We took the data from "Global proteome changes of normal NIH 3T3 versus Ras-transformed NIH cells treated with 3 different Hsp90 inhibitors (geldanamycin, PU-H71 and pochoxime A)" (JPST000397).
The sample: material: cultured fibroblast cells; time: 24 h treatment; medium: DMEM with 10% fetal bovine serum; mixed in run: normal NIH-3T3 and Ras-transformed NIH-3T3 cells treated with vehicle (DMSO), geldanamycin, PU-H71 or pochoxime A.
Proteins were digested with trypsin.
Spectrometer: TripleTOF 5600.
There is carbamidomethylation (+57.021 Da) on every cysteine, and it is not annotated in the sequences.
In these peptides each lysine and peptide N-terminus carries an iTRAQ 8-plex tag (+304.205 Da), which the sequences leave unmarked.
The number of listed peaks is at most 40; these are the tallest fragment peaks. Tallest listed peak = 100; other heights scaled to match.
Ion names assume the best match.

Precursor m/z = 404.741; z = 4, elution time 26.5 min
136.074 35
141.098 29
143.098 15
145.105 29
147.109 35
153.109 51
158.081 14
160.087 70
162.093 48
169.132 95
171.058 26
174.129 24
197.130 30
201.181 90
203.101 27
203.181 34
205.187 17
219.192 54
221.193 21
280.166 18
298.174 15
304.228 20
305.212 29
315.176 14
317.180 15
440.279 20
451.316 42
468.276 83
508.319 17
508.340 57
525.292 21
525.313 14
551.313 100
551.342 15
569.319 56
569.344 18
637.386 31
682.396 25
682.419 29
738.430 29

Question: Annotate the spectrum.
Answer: 451.316 y_1 | 508.340 y_2 | 637.386 y_3 | 738.430 y_4 | 468.276 b_1 | 569.319 b_2 | 682.419 b_3 | 551.313 b_2-H2O | 440.279 a_1 | 280.166 internal PVT-H2O | 298.174 internal PVT | 136.074 immonium Y | 305.212 tag ion

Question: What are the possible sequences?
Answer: YTLPVTEGK 99%